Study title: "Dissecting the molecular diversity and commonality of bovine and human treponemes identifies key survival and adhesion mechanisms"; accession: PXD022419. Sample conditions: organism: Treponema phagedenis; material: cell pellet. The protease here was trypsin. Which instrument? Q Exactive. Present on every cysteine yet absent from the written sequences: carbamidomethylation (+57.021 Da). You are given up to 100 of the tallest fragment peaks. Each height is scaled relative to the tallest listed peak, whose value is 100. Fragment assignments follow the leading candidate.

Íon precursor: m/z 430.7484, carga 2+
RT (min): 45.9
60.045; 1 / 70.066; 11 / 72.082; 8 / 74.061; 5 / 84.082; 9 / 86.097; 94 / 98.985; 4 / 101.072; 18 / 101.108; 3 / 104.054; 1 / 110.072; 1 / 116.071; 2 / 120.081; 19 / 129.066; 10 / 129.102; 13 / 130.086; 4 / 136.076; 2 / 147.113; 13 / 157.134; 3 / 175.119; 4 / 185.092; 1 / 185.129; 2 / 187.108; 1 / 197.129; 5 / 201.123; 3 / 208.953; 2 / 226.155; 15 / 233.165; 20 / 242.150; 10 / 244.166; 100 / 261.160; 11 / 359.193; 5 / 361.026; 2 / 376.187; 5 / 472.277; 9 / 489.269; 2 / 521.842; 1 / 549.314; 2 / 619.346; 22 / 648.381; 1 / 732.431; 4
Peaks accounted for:
* 147.11 = y1+
* 244.17 = y2+
* 472.28 = y4+
* 619.35 = y5+
* 732.43 = y6+
* 242.15 = b2+
* 129.10 = y1-H2O+
* 130.09 = y1-NH3+
* 226.16 = y2-H2O+
* 101.07 = a1+
* 233.17 = internal LF-CO
* 261.16 = internal LF
* 376.19 = internal LFD
* 489.27 = internal LFDI
* 70.07 = immonium P
* 84.08 = immonium K-NH3
* 86.10 = immonium L/I
* 101.11 = immonium K
* 120.08 = immonium F
Suggested sequence: QLFDIPK (prob. 98%)
Chemical formula: C41H65N9O11
Calculated monoisotopic mass: 859.4804 Da
Share of listed intensity explained: 86%
Bond coverage: 5 of 6
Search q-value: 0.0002
Neutral mass: 859.482 Da
Residues the ladder does not order: D4-I5